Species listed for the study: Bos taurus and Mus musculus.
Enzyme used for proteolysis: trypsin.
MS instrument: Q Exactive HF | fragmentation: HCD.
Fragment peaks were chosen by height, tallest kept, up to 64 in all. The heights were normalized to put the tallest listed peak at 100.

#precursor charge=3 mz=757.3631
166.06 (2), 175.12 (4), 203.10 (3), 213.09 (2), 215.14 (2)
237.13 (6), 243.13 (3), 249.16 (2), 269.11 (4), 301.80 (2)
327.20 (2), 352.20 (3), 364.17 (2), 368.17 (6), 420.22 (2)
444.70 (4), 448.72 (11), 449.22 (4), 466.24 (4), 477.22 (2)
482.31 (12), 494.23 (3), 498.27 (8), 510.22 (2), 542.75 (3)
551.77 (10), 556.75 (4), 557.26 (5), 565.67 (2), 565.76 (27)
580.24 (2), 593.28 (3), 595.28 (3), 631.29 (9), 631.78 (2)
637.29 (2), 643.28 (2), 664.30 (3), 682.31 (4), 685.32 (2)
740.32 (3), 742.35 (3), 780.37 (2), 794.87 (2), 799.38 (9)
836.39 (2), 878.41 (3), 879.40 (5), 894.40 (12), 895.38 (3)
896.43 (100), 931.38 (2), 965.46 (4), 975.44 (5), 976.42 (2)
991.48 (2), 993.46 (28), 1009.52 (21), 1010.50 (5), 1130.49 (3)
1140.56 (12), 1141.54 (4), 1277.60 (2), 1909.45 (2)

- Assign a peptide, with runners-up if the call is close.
  LENHTSPDVHMLPGGGAHGSTR 99%

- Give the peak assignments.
  175.12: y(1), 213.09: internal-PD, 215.14: a(2), 237.13: internal-VH, 243.13: b(2), 269.11: internal-HM, 368.17: internal-VHM, 420.22: y(4), 448.72: y(10)^2, 449.22: internal-PDVH, 477.22: b(4)-NH3, 494.23: b(4), 556.75: b(10)-H2O^2, 557.26: b(10)-H2O^2 iso1, 565.76: b(10)^2, 595.28: b(5), 631.29: b(11)^2, 664.30: b(6)-H2O, 682.31: b(6), 685.32: y(7), 742.35: y(8), 799.38: y(9), 878.41: y(10)-H2O, 879.40: y(10)-NH3, 894.40: b(8), 896.43: y(10), 975.44: b(9)-H2O, 976.42: b(9)-NH3, 993.46: b(9), 1009.52: y(11), 1140.56: y(12), 1277.60: y(13)

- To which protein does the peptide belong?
  Potassium voltage-gated channel subfamily B member 1 (Kcnb1, Q03717, Mus musculus), residues 832 to 853.